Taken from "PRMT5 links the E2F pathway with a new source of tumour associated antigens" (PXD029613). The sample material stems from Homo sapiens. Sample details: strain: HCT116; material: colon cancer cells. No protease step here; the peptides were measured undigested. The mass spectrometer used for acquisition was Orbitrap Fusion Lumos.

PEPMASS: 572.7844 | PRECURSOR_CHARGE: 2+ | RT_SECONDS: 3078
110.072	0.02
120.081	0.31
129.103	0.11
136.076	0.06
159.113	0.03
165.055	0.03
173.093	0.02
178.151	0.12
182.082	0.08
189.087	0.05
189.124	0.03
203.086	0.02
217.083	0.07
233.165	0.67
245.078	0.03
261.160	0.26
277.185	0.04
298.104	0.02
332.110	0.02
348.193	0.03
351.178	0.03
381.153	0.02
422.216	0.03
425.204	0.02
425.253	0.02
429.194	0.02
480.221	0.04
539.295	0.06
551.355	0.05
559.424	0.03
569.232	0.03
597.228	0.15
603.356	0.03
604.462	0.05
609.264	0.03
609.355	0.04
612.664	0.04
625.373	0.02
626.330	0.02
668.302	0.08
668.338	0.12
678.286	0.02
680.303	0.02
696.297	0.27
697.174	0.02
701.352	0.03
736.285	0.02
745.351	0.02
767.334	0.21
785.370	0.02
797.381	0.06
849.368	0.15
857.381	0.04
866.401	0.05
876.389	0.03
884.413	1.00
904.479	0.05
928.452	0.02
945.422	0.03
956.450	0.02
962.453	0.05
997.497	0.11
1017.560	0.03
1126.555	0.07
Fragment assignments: 110.07 [Imm-H], 120.08 [Imm-F], 189.09 [SE-CO internal], 189.12 [y2], 217.08 [SE internal], 233.17 [a2], 261.16 [b2], 348.19 [b3], 351.18 [GGHV internal], 381.15 [EGGH internal], 425.25 [y4], 429.19 [b8^2+], 539.30 [y6], 668.34 [y7], 797.38 [y8], 857.38 [b8], 866.40 [y9-H2O], 884.41 [y9], 928.45 [a9], 956.45 [b9], 997.50 [y10]
Putative peptide: FLSEEGGHVAV
P(correct): 0.99
Modifications: none
Monoisotopic mass: 1143.5560 Da
Precursor mass error: -1.6 ppm
Intensity explained: 57%
Cleavages seen: 8 of 10
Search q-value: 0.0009
Organism: Homo sapiens
Order not shown by the fragments: A10-V11